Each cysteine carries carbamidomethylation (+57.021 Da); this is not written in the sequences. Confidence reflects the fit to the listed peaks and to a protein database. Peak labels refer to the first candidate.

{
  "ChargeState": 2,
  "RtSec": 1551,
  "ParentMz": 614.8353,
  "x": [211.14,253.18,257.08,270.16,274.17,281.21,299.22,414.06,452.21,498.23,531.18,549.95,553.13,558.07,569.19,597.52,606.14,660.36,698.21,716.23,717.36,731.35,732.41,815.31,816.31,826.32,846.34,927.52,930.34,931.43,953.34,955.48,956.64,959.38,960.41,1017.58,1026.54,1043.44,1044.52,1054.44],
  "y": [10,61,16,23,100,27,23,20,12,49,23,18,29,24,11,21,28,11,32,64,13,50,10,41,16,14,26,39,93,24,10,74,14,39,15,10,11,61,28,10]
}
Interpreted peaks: 274.17: y2, 531.18: y4, 660.36: y5, 731.35: y6, 846.34: y7, 959.38: y8, 270.16: b2, 498.23: b4, 569.19: b5, 698.21: b6, 826.32: b7, 955.48: b8, 1054.44: b9, 257.08: y2-NH3, 253.18: b2-NH3, 1026.54: a9, 732.41: y6 13C, 956.64: b8 13C, 960.41: y8 13C
Assignment: LRIDAEQEVR
Match probability: 0.99
Elemental formula: C51H89N17O18 | Calculated mass: 1227.6571 Da | Mass error: -0.9 ppm | Intensity explained: 49% | Cleavages seen: 8 of 9 | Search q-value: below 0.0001 | Order taken from the database: L1-R2

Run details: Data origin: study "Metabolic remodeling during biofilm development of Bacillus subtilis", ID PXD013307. The origin of the sample is Bacillus subtilis subsp. subtilis NCIB 3610 = ATCC 6051 = DSM 10. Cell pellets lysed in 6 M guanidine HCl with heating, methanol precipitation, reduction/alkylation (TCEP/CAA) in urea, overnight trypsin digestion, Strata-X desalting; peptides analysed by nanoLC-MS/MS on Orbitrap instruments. Sample details: strain: NCIB 3610; material: pellicle biofilm cells; time: 28 h. The peptides result from digestion with trypsin. Fragmentation by HCD. Fragment m/z values are accurate only to about 0.5.